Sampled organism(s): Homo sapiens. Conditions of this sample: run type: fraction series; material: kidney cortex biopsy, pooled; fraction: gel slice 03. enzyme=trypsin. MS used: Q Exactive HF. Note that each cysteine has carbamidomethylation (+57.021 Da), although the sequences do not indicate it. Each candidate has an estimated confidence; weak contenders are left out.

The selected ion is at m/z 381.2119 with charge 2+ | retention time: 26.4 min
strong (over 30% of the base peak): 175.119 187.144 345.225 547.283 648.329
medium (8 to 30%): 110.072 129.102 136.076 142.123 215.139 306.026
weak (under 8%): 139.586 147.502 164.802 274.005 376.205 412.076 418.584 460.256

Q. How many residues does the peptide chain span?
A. Length: 7 residues.

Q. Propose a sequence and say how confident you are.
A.
- LTSDLGR, near certain, 99%

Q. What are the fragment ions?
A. y1 = 175.119, a2 = 187.144, b2 = 215.139, y3 = 345.225, y4 = 460.256, y5 = 547.283, y6 = 648.329